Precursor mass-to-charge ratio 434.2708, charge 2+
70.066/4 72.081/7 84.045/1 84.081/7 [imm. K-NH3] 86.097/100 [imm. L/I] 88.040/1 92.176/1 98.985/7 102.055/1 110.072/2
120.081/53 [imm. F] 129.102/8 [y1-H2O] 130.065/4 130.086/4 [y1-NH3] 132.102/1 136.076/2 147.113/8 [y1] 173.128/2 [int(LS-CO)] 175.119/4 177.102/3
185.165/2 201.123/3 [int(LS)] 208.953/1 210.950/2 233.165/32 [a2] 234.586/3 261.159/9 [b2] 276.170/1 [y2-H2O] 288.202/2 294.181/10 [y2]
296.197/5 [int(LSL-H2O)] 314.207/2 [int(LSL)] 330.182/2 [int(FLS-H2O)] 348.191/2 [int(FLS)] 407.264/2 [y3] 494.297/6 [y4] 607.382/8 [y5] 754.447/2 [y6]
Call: LFLSLFK, probability 0.99
Modified residues: none | Monoisotopic mass: 866.5266 Da | Precursor mass error: +0.5 ppm | Matched intensity: 84% | Bonds covered: 6 of 6 | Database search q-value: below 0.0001 | Source protein: Outer membrane protein (VSAL_I2095, B6EI42) | Residues: 116-122 | Organism: Aliivibrio salmonicida | Observed mass: 866.527 Da | Order taken from the database: none

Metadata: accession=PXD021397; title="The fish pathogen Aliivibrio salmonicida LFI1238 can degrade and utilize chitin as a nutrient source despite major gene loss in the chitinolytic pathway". Organism: Aliivibrio salmonicida LFI1238. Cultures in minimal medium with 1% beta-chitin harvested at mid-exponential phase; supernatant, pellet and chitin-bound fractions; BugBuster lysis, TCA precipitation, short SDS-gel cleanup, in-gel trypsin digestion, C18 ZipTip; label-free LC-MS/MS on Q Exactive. Recorded for this sample: strain: LFI1238; medium: minimal medium with 1% beta-chitin as sole carbon source; time: mid-exponential phase. Enzyme used for proteolysis: trypsin. The peptide ions were fragmented by HCD; the mass spectrometer was Q Exactive.